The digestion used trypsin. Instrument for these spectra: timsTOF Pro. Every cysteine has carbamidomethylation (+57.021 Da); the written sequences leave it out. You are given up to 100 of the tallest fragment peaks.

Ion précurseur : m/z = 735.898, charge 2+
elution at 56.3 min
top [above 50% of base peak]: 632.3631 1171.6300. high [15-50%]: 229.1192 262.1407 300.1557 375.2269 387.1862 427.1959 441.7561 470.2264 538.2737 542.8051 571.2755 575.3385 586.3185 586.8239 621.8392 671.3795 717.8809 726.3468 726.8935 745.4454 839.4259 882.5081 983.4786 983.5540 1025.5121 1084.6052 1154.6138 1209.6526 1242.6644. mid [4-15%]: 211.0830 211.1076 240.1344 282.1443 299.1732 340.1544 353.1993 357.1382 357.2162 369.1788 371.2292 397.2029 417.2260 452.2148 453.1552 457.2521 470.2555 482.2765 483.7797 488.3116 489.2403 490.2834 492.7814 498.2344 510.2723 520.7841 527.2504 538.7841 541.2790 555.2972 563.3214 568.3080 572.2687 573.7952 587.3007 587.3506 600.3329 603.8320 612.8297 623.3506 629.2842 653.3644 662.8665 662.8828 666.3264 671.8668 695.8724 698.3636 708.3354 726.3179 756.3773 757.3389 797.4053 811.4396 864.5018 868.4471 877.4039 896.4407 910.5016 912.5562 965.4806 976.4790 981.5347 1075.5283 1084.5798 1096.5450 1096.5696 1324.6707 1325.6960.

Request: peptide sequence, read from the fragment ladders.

Precursor neutral mass is 1469.781 Da (m/z 735.898, charge state 2+).

y ions in order from the C-terminus, measured from water plus a proton (19.018):
y2 262.1407: +243.1229 = a mass that would fit D + K, or R + S
y3 375.2269: +113.0862 = L/I
y4 488.3116: +113.0847 = L/I
y5 575.3385: +87.0269 = S
y6 632.3631: +57.0246 = G
y7 745.4454: +113.0823 = L/I
y8 882.5081: +137.0627 = H
y9 983.5540: +101.0459 = T
y10 1084.6052: +101.0512 = T
y11 1171.6300: +87.0248 = S
y12 1242.6644: +71.0344 = A
MH+ - last y ion: 228.12 = a mass that would fit D + L/I, or E + V

Reading the b ions from the N-terminus, with a proton (1.007) as the start:
b2 229.1192: +228.1119 = a mass that would fit D + L/I, or E + V, or M + P
b3 300.1557: +71.0365 = A
b4 387.1862: +87.0305 = S
b? 726.3468: +339.1606 = a gap of unknown composition
b? 839.4259: +113.0791 = L/I
b? 896.4407: +57.0148 = G
b? 983.4786: +87.0379 = S
b? 1096.5696: +113.0910 = L/I
b? 1209.6526: +113.0830 = L/I
b? 1324.6707: +115.0181 = D
Spacing between the final b ion and MH+ minus water: 128.11 = K

These steps get as far as <gap 228.1119>ASTTHLGSLLDK, leaving the gaps open. L is written for L/I.

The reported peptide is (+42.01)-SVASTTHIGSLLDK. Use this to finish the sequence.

(+42.01)-SV accounts for the 228.1119 gap (calc. 228.111).
Peptide mass: 1469.773 Da (calculated).

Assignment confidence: secure, 99%
Fragment ions: y6 632.3631 | y11 1171.6300 | y12 2+ 621.8392 | y9 983.5540 | y7 745.4454 | y8 882.5081 | b6-H2O 571.2755 | b3 300.1557 | b7 726.3468 | y10 2+ 542.8051 | b8 839.4259 | y13 2+ 671.3795 | b10 983.4786 | p-H2O 2+ 726.8935 | y12 1242.6644 | b5-H2O 470.2264 | y10 1084.6052 | y5 575.3385 | y11 2+ 586.3185 | y3 375.2269 | y8 2+ 441.7561 | b4 387.1862 | y2 262.1407 | y11-NH3 1154.6138 | b12 1209.6526 | b2 229.1192 | internal STTH 427.1959 | b2-H2O 211.1076 | b13 1324.6707 | b3-H2O 282.1443 | y12-H2O 2+ 612.8297 | b11 1096.5696 | b9 896.4407 | y4 488.3116 | b4-H2O 369.1788 | b7-H2O 708.3354 | internal IGSL 371.2292 | b10-H2O 965.4806 | y13-NH3 2+ 662.8665 | y8-H2O 864.5018 | y3-H2O 357.2162